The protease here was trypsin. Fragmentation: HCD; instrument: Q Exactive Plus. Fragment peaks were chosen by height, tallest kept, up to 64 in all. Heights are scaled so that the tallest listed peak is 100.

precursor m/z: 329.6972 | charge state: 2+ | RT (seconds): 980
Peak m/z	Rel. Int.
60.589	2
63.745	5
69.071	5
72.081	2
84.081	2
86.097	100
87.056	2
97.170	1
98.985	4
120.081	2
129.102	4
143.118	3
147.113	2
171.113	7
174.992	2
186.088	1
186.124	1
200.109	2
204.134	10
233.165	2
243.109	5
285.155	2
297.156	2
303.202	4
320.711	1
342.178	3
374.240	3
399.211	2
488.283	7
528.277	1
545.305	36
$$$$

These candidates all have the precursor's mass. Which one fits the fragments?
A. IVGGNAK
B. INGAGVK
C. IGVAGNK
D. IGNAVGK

D (IGNAVGK).

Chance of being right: 0.99
Identified fragments: y1+ +K at 147.113 | y2+ +G at 204.134 | y3+ +V at 303.202 | y4+ +A at 374.240 | y5+ +N at 488.283 | y6+ +G at 545.305 | b2+ +IG at 171.113 | b3+ +N at 285.155 | y1-H2O+ at 129.102 | y2-H2O+ at 186.124 | y6-NH3+ at 528.277 | a2+ at 143.118 | internal NA at 186.088 | internal GNA at 243.109 | internal GNAV at 342.178 | Imm-V at 72.081 | Imm-K-NH3 at 84.081 | Imm-L/I at 86.097 | Imm-N at 87.056